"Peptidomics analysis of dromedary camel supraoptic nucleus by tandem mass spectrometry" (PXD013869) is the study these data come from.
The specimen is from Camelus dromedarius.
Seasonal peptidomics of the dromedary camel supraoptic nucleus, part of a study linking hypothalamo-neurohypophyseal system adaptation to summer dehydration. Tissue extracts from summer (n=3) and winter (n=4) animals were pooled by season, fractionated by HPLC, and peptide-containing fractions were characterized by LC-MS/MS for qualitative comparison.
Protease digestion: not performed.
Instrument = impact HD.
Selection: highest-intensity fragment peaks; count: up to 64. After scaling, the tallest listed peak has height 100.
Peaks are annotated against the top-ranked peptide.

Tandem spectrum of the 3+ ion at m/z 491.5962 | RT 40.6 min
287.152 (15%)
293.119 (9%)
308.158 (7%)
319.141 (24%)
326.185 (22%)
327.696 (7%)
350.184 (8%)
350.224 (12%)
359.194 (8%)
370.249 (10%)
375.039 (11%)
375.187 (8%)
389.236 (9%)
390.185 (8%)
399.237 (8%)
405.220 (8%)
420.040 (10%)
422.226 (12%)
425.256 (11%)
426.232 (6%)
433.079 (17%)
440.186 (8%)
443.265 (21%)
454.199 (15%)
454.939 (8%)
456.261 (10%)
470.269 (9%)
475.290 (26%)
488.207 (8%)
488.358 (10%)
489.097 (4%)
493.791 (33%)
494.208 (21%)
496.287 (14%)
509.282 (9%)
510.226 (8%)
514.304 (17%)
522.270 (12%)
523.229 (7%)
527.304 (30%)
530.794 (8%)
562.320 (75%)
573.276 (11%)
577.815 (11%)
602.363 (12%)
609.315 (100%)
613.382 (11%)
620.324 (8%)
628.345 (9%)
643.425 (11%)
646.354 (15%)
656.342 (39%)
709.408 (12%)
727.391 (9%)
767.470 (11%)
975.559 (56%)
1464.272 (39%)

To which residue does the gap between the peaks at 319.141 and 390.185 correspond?
Peak-to-peak difference 71.044; matches alanine (A), residue mass 71.037.

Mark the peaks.
y2 = 319.141, y3 = 390.185, b3 = 399.237, b4 = 470.269, b5 = 527.304, b6 = 656.342, b7 = 727.391, b11++ = 577.815, b12++ = 646.354, b5-H2O = 509.282, a6 = 628.345

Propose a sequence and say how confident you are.
1. ERIAGEASRLAHY (prob. 0.99)

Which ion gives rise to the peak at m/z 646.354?
The peak at m/z 646.354 is b12++: the first 12 residues (ERIAGEASRLAH), charge 2+.

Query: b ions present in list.
b3, b4, b5, b6, b7, b11 and b12.

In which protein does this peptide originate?
Histone H4 (Cadr_000022244, A0A5N4CT25), residues 110 to 122 (other genes whose proteins hold it: 12).